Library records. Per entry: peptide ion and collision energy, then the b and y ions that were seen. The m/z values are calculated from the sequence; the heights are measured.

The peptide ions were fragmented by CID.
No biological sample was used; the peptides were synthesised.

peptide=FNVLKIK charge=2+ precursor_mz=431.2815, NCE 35
[
[147.113, 8] = y1
[260.197, 18] = y2
[262.119, 100] = b2
[300.726, 2] = y5^2
[358.229, 14] = b6^2
[361.187, 36] = b3
[388.292, 18] = y3
[474.271, 9] = b4
[501.376, 76] = y4
[600.444, 98] = y5
[602.366, 7] = b5
[714.487, 16] = y6
[715.450, 25] = b6
]

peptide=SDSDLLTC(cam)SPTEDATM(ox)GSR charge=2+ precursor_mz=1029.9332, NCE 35
[
[319.172, 6] = y3
[405.125, 4] = b4
[466.208, 10] = y4
[518.209, 12] = b5
[540.735, 2] = y10^2
[567.255, 11] = y5
[584.251, 3] = y11^2
[631.293, 29] = b6
[638.293, 18] = y6
[664.266, 2] = y12^2
[714.790, 10] = y13^2
[732.341, 14] = b7
[753.320, 24] = y7
[771.332, 6] = y14^2
[827.874, 10] = y15^2
[882.362, 11] = y8
[885.388, 5] = y16^2
[892.372, 31] = b8
[979.404, 29] = b9
[983.410, 4] = y9
[986.417, 3] = y18^2
[1080.463, 89] = y10
[1167.495, 100] = y11
[1177.504, 3] = b11
[1306.547, 11] = b12
[1327.525, 55] = y12
[1421.574, 5] = b13
[1428.573, 97] = y13
[1492.611, 5] = b14
[1541.657, 20] = y14
[1593.658, 3] = b15
[1740.694, 5] = b16
[1884.747, 2] = b18
]

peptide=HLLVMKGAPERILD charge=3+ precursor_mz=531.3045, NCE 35
[
[251.150, 58] = b2
[361.723, 2] = b6^2
[364.234, 8] = b3
[371.708, 49] = y6^2
[390.233, 6] = b7^2
[407.227, 4] = y7^2
[425.752, 25] = b8^2
[435.738, 5] = y8^2
[463.303, 31] = b4
[474.278, 11] = b9^2
[499.785, 20] = y9^2
[516.314, 23] = y4
[538.800, 4] = b10^2
[565.305, 20] = y10^2
[594.343, 25] = b5
[614.840, 19] = y11^2
[616.850, 1] = b11^2
[645.357, 11] = y5
[671.382, 100] = y12^2
[673.392, 5] = b12^2
[722.438, 10] = b6
[727.924, 57] = y13^2
[742.409, 68] = y6
[779.460, 2] = b7
[813.446, 8] = y7
[850.497, 17] = b8
[870.468, 38] = y8
[998.563, 4] = y9
[1129.603, 2] = y10
]

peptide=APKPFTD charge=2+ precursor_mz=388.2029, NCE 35
[
[134.045, 12] = y1
[169.097, 7] = b2
[235.092, 10] = y2
[297.192, 3] = b3
[321.684, 17] = b6^2
[352.684, 100] = y6^2
[382.161, 5] = y3
[479.214, 7] = y4
[541.313, 13] = b5
[607.309, 26] = y5
[642.361, 27] = b6
[704.361, 9] = y6
]

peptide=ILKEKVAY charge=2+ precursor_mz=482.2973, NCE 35
[
[182.081, 15] = y1
[227.175, 20] = b2
[240.644, 2] = y4^2
[242.660, 3] = b4^2
[253.118, 13] = y2
[352.187, 2] = y3
[355.270, 3] = b3
[356.242, 1] = b6^2
[369.213, 76] = y6^2
[391.760, 23] = b7^2
[425.755, 44] = y7^2
[609.324, 35] = y5
[612.408, 5] = b5
[711.476, 14] = b6
[737.419, 100] = y6
[782.513, 16] = b7
[850.503, 12] = y7
]

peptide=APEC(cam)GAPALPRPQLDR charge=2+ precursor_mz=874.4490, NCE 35
[
[290.146, 2] = y2
[403.230, 2] = y3
[497.793, 2] = y8^2
[515.192, 7] = b5
[581.838, 15] = y10^2
[586.229, 8] = b6
[617.357, 8] = y11^2
[628.341, 31] = y5
[645.867, 12] = y12^2
[683.282, 5] = b7
[725.883, 100] = y13^2
[729.880, 2] = b14^2
[754.319, 3] = b8
[784.442, 3] = y6
[787.393, 5] = b15^2
[790.404, 58] = y14^2
[838.930, 10] = y15^2
[867.403, 7] = b9
[994.579, 2] = y8
[1120.557, 19] = b11
[1162.669, 5] = y10
[1217.609, 3] = b12
[1290.728, 2] = y12
[1458.752, 3] = b14
[1573.779, 80] = b15
]

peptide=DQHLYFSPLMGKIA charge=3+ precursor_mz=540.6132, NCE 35
[
[166.121, 2] = y3^2
[191.079, 1] = b3^2
[194.631, 1] = y4^2
[203.139, 6] = y2
[244.093, 3] = b2
[260.152, 2] = y5^2
[316.694, 5] = y6^2
[329.153, 2] = b5^2
[331.234, 8] = y3
[365.220, 100] = y7^2
[381.152, 2] = b3
[388.255, 45] = y4
[402.687, 2] = b6^2
[408.736, 16] = y8^2
[446.203, 37] = b7^2
[482.270, 24] = y9^2
[494.236, 8] = b4
[494.730, 34] = b8^2
[519.296, 50] = y5
[551.272, 22] = b9^2
[563.802, 3] = y10^2
[616.792, 55] = b10^2
[620.344, 4] = y11^2
[632.380, 18] = y6
[645.303, 2] = b11^2
[657.299, 3] = b5
[688.873, 4] = y12^2
[709.350, 27] = b12^2
[729.433, 23] = y7
[752.903, 3] = y13^2
[765.892, 52] = b13^2
[804.367, 14] = b6
[816.465, 3] = y8
[891.400, 33] = b7
[1101.536, 5] = b9
]

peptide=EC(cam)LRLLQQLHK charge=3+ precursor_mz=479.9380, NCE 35
[
[327.190, 17] = y5^2
[518.325, 33] = y8^2
[525.314, 17] = y4
[574.867, 67] = y9^2
[646.351, 50] = b10^2
[653.373, 50] = y5
[654.882, 100] = y10^2
]

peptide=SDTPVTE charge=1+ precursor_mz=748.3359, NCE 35
[
[249.108, 5] = y2
[304.114, 1] = b3
[445.229, 100] = y4
[500.235, 50] = b5
[546.277, 19] = y5
[601.283, 49] = b6
]

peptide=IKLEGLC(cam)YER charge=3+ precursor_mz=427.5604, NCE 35
[
[175.119, 4] = y1
[234.116, 9] = y3^2
[242.186, 11] = b2
[304.162, 32] = y2
[314.131, 87] = y4^2
[327.713, 16] = b6^2
[355.270, 2] = b3
[370.673, 7] = y5^2
[399.184, 30] = y6^2
[407.728, 40] = b7^2
[463.705, 4] = y7^2
[467.225, 100] = y3
[484.313, 11] = b4
[489.260, 4] = b8^2
[520.247, 42] = y8^2
[541.334, 12] = b5
[553.781, 3] = b9^2
[584.295, 38] = y9^2
[627.255, 70] = y4
[654.419, 48] = b6
[797.361, 5] = y6
[814.449, 5] = b7
]

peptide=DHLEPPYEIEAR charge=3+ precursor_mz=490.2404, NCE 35
[
[175.119, 26] = y1
[183.592, 2] = b3^2
[244.645, 27] = y4^2
[246.156, 81] = y2
[253.093, 14] = b2
[296.640, 4] = b5^2
[309.166, 12] = y5^2
[345.166, 66] = b6^2
[366.177, 7] = b3
[375.199, 100] = y3
[390.698, 9] = y6^2
[426.698, 56] = b7^2
[439.224, 22] = y7^2
[495.220, 23] = b4
[547.761, 36] = b9^2
[552.272, 5] = y9^2
[592.273, 34] = b5
[608.814, 4] = y10^2
[612.283, 29] = b10^2
[617.325, 65] = y5
[647.801, 18] = b11^2
[677.344, 4] = y11^2
[689.325, 8] = b6
[780.389, 15] = y6
[852.389, 22] = b7
[877.441, 3] = y7
[981.431, 20] = b8
]

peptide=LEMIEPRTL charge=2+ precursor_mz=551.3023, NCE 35
[
[233.150, 2] = y2
[243.134, 48] = b2
[374.174, 33] = b3
[389.251, 2] = y3
[430.239, 38] = y7^2
[485.755, 7] = b8^2
[486.303, 100] = y4
[487.258, 41] = b4
[494.760, 5] = y8^2
[615.346, 75] = y5
[616.301, 53] = b5
[728.430, 46] = y6
[859.471, 79] = y7
[869.455, 2] = b7
[970.503, 2] = b8
[988.513, 2] = y8
]

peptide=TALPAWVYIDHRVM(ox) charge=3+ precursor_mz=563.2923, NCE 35
[
[173.092, 4] = b2
[286.176, 6] = b3
[617.805, 1] = y9^2
[653.324, 1] = y10^2
[701.850, 100] = y11^2
[758.392, 53] = y12^2
[793.911, 3] = y13^2
]

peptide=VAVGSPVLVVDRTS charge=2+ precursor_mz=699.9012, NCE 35
[
[270.181, 5] = b3
[327.203, 4] = b4
[363.199, 7] = y3
[395.227, 2] = y7^2
[414.235, 13] = b5
[444.761, 3] = y8^2
[478.226, 24] = y4
[493.287, 12] = y9^2
[511.287, 4] = b6
[536.803, 8] = y10^2
[565.314, 6] = y11^2
[577.294, 69] = y5
[596.856, 16] = b12^2
[610.356, 11] = b7
[614.848, 83] = y12^2
[647.380, 19] = b13^2
[650.367, 25] = y13^2
[676.362, 45] = y6
[723.440, 16] = b8
[789.446, 24] = y7
[822.508, 36] = b9
[888.515, 8] = y8
[921.577, 14] = b10
[985.568, 100] = y9
[1036.604, 9] = b11
[1072.600, 15] = y10
[1129.621, 35] = y11
[1192.705, 4] = b12
[1228.690, 9] = y12
[1299.727, 1] = y13
]